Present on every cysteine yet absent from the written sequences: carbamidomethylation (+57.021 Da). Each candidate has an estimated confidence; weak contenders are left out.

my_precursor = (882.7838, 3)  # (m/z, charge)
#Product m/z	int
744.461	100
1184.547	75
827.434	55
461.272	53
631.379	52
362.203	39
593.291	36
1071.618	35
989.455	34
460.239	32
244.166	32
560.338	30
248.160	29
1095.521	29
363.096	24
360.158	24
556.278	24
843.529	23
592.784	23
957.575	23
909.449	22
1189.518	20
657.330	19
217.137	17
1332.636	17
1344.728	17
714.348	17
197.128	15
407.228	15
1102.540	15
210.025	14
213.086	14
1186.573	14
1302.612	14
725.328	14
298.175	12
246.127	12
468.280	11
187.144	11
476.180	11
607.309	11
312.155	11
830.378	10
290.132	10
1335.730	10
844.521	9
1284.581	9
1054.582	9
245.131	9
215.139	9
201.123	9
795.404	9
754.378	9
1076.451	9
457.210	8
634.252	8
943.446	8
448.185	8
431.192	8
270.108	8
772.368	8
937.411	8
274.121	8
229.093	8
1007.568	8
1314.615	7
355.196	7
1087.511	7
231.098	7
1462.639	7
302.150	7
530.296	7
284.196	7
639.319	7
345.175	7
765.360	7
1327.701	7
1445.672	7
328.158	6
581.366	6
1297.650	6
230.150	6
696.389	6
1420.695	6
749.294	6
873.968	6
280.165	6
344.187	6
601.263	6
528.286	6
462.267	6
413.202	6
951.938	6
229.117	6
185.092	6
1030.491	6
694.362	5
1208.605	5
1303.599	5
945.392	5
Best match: LMDPVTGISCDICINNVLAVVNTK
Conf.: secure
Other contenders: none found
Calculated monoisotopic mass: 2645.3227 Da
Error: +2.6 ppm
Share of listed intensity explained: 56%
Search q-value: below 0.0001
Order not fixed by the main ion series: L1-M2, S9-D11, T23-K24
Fragment annotation: 185.09 internal DP-CO, 197.13 internal PV, 201.12 internal VT, 213.09 internal DP, 217.14 a2, 229.09 internal NN, 229.12 internal DI, 230.15 y2-H2O, 245.13 b2, 246.13 internal IC-CO, 248.16 y2, 274.12 internal IC, 280.17 internal PVT-H2O, 284.20 internal VLA, 298.18 internal PVT, 312.16 internal DPV, 344.19 y3-H2O, 345.18 y3-NH3, 355.20 internal PVTG, 360.16 b3, 362.20 y3, 363.10 internal SCD, 413.20 internal DPVT, 457.21 b4, 461.27 y4, 468.28 internal PVTGI, 476.18 internal ISCD, 528.29 a5, 556.28 b5, 560.34 y5, 631.38 y6, 639.32 b6-H2O, 657.33 b6, 714.35 b7, 744.46 y7, 827.43 b8, 843.53 y8, 957.58 y9, 1054.58 y10-NH3, 1071.62 y10, 1189.52 b11, 1284.58 b12-H2O, 1302.61 b12, 1327.70 y12-NH3, 1344.73 y12, 1462.64 b13

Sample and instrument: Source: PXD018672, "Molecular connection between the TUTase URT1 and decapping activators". Sample from Arabidopsis thaliana. Protease for the digest: trypsin.